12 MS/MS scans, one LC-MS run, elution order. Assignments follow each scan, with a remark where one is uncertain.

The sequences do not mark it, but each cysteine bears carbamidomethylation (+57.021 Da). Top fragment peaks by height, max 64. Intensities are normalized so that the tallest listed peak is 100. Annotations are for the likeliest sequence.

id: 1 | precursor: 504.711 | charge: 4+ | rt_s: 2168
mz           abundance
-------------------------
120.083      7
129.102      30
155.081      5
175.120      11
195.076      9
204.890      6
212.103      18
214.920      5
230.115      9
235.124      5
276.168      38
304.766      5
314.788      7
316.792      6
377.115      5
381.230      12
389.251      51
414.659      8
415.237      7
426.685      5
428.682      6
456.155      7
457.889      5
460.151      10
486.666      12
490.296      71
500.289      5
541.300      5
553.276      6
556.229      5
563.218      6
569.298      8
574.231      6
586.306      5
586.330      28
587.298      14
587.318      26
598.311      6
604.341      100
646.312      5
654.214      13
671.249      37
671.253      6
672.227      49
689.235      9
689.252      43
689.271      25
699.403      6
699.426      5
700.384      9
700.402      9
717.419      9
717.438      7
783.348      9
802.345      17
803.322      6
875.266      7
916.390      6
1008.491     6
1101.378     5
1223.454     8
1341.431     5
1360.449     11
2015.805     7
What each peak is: y3 381.230, y5 553.276, y12 1223.454, b2 276.168, b6 646.312, y1-H2O 129.102, immonium F 120.083
ID: FKPGESFGGETSNSGDPHK + a calcium ion in place of two protons (+37.947 Da) (site open) - 0.35

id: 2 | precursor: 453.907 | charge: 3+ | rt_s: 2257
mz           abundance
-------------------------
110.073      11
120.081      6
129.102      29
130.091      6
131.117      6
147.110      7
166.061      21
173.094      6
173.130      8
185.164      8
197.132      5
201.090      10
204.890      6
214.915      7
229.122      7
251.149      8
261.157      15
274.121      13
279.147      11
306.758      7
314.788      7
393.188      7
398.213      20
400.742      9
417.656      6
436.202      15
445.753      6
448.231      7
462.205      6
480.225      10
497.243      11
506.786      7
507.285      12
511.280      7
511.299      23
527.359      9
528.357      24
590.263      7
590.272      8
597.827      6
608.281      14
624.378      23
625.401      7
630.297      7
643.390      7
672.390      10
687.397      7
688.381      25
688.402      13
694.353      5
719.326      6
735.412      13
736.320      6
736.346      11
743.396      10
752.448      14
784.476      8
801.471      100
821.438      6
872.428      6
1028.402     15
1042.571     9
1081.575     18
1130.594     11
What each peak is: y1 147.110, y2 261.157, y3 398.213, y4 511.299, y5 624.378, y6 752.448, y10 1081.575, y11²⁺ 597.827, b1 166.061, b2 279.147, b4 393.188, b5 480.225, b6 608.281, b7 736.346, y1-H2O 129.102, y6-NH3 735.412, b5-H2O 462.205, b6-H2O 590.272, a2 251.149, precursor-NH3³⁺ 448.231, immonium H 110.073
ID: (fo)-HLGGSQQLLHNK - 0.85
Molecular formula: C58H94N20O18
Bond coverage: 10 of 11

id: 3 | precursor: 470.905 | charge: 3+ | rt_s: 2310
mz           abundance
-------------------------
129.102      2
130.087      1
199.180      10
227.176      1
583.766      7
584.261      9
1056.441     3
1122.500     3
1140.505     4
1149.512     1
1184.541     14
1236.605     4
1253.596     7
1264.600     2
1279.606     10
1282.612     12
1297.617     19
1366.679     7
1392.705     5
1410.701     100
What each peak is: y8 1056.441, y9 1184.541, y10 1297.617, b2 227.176, b10 1264.600, y1-H2O 129.102, y1-NH3 130.087, y9-H2O²⁺ 583.766, y9-NH3²⁺ 584.261, y10-H2O 1279.606, a2 199.180, a10 1236.605, precursor 1410.701
ID: LIKEFSIYMTK plus a potassium ion in place of a proton (+37.956 Da), site not determined - 0.40

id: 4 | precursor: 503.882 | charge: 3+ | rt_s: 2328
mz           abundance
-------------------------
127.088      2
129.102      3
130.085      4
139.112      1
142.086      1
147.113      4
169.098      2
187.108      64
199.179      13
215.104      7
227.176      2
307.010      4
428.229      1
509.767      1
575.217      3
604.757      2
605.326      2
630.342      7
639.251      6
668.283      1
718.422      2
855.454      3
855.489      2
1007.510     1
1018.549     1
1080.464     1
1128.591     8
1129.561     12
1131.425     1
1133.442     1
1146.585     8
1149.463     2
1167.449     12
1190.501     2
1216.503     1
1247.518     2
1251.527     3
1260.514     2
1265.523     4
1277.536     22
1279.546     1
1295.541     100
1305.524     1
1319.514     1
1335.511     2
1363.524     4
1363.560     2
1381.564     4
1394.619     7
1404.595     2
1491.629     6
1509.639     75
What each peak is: no assignments
ID: no peptide assigned

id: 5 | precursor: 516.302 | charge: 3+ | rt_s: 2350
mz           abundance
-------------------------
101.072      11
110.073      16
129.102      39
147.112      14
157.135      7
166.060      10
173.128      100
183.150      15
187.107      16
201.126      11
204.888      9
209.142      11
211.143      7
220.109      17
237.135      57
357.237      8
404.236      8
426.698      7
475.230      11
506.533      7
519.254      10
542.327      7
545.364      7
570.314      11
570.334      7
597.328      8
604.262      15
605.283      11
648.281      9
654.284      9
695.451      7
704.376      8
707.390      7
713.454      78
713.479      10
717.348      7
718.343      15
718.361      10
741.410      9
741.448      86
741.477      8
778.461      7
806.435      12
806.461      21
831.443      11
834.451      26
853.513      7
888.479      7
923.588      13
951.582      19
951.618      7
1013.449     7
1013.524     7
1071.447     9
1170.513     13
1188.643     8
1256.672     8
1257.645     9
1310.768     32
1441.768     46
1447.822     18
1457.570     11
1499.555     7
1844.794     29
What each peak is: y1 147.112, y5 545.364, y7 713.454, y7²⁺ 357.237, y9 923.588, y13 1310.768, y14 1447.822, b2 237.135, b8 834.451, b12 1188.643, y1-H2O 129.102, y7-H2O 695.451, a2 209.142, immonium H 110.073
ID: VHSS(fo)GKPIPASVVLK - 0.45; else VHS(fo)SGKPIPASVVLK - 0.45
Localization is not certain.

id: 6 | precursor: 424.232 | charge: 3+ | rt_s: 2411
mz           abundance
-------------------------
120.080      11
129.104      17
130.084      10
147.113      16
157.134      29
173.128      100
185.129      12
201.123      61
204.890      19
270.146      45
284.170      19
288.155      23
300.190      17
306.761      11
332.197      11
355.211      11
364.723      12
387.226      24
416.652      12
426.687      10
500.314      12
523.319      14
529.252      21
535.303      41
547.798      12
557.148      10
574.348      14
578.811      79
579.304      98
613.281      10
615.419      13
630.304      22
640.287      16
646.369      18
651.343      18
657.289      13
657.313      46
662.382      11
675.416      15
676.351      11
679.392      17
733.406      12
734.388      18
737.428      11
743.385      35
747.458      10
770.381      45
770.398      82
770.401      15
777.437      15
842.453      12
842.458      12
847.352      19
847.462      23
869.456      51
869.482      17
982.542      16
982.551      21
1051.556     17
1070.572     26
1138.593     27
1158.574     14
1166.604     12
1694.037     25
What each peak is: y1 147.113, y2 284.170, y3 355.211, y5 630.304, y6 743.385, y7 842.453, y9 1070.572, y10²⁺ 579.304, b2 201.123, y1-H2O 129.104, y1-NH3 130.084, y5-NH3 613.281, y6-CH4SO 679.392, a2 173.128, a3 288.155
ID: LSS(fo)LVIQM(ox)AHK - 0.25

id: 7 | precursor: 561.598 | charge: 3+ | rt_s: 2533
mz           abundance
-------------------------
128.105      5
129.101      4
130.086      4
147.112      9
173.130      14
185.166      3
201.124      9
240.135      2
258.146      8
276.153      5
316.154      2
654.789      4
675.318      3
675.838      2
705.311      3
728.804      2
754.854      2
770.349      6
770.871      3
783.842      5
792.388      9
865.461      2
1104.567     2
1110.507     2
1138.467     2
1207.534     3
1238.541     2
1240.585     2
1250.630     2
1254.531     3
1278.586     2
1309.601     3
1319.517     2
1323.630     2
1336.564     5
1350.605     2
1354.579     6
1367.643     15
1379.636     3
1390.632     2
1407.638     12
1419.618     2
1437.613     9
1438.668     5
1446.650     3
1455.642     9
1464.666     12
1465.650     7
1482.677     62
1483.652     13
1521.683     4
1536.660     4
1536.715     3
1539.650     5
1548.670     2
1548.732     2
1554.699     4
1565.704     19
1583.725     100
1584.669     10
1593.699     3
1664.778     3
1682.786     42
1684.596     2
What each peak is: no assignments
ID: no reliable match

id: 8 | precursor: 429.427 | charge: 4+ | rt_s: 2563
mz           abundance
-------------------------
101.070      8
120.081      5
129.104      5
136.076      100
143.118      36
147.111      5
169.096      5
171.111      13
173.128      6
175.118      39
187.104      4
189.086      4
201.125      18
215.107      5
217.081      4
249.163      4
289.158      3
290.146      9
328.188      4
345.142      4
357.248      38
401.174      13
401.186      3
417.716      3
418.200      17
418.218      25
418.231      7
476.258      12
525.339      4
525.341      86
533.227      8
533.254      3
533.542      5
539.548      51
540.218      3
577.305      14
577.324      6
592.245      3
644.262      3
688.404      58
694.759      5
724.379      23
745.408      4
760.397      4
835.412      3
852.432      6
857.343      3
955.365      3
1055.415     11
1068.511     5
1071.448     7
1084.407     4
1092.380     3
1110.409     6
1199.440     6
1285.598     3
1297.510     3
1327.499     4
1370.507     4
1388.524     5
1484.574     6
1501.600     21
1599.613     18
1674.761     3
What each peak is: y1 175.118, y2 290.146, y3 418.200, y4 533.227, y9 1110.409, b3 328.188, b11 1297.510, y3-NH3 401.174, y5-NH3 644.262, y11-NH3 1370.507, immonium Q 101.070, immonium Y 136.076
ID: VDLYNPEGQQDQDR, carrying a potassium ion in place of a proton (+37.956 Da) at an undetermined site - 0.40

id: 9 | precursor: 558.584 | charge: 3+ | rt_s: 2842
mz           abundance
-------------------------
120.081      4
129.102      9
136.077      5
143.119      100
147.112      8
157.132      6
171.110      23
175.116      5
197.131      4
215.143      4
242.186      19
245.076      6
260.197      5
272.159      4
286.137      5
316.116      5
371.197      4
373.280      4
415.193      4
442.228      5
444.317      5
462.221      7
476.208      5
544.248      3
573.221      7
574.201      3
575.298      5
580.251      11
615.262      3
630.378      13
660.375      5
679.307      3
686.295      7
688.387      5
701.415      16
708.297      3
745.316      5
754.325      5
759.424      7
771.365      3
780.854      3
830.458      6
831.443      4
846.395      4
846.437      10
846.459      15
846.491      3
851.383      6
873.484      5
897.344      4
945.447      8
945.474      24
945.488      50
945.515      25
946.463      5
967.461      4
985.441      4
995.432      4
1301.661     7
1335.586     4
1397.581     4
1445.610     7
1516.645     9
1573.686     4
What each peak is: y1 175.116, y5 580.251, y6 679.307, y13²⁺ 745.316, y14²⁺ 780.854, b3 272.159, b9 995.432, a2 157.132
ID: IASELVNETVSACSR and a potassium ion in place of a proton (+37.956 Da), position not fixed by the fragments - 0.25

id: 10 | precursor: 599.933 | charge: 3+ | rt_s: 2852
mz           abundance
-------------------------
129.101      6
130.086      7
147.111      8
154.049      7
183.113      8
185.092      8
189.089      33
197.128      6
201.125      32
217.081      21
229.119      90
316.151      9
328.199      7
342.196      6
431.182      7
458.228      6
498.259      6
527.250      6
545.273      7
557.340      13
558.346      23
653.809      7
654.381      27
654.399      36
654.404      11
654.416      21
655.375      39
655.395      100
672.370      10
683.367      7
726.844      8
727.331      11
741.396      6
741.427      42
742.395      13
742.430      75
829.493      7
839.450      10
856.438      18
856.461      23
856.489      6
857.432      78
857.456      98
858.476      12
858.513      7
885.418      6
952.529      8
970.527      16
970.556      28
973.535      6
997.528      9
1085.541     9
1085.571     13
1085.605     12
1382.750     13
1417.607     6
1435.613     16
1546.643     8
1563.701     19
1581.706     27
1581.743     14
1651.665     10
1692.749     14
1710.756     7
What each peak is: y1 147.111, y9²⁺ 545.273, y12²⁺ 726.844, y13 1581.706, y14 1710.756, b2 217.081, b14 1651.665, y1-H2O 129.101, y1-NH3 130.086, y13-H2O 1563.701, y14-H2O 1692.749, a2 189.089
ID: SEEYAEQLHVQLADK plus a calcium ion in place of two protons (+37.947 Da), site not determined - 0.30

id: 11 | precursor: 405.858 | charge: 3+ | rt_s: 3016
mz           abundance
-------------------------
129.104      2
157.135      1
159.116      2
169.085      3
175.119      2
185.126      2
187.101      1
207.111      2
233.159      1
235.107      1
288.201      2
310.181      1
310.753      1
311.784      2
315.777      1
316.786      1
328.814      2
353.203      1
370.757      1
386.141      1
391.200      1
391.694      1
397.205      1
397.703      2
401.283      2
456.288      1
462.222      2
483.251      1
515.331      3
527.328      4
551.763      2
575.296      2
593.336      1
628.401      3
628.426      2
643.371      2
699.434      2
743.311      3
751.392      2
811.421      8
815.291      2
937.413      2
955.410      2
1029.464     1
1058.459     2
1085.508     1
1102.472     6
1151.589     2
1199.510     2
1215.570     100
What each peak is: y1 175.119, y2 288.201, y3 401.283, y8 955.410, y9 1102.472, b7 815.291, y8-H2O 937.413, a2 233.159
ID: IFEGTNDILR and a calcium ion in place of two protons (+37.947 Da), position not fixed by the fragments - 0.40

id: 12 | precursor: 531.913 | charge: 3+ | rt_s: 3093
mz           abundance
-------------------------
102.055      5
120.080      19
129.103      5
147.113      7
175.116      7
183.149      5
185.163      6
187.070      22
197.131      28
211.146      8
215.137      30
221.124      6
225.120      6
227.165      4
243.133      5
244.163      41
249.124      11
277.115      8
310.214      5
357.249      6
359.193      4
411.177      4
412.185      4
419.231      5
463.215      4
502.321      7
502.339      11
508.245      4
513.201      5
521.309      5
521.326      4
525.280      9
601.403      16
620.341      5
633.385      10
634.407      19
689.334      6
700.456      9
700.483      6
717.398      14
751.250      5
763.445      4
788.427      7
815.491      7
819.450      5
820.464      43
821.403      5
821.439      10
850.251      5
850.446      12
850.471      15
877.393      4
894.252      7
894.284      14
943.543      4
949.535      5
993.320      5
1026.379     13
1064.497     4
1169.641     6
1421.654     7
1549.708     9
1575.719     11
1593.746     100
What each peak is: y1 175.116, y4 502.339, y5 601.403, y6 700.483, y7 815.491, y12 1421.654, b8 894.284, precursor 1593.746
ID: ATDCVGHDVVTLLR, carrying a calcium ion in place of two protons (+37.947 Da) at an undetermined site - 0.40

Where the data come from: Organisms in this study: Pan troglodytes and Pongo pygmaeus. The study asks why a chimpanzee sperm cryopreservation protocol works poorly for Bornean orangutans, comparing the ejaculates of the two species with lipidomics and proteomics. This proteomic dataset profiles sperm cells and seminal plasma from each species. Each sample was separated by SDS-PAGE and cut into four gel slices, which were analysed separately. Ejaculates were centrifuged to separate seminal plasma from PBS-washed sperm. Proteins were run on 10% SDS-PAGE and each lane cut into 4 slices, then reduced, alkylated and digested with Lys-C/trypsin. Peptides were desalted and analysed by LC-MS/MS on an Orbitrap Fusion and searched against human SwissProt with Mascot. Experimental condition: material: sperm cells. Peptides were generated by digestion with trypsin. Measured on Orbitrap Fusion.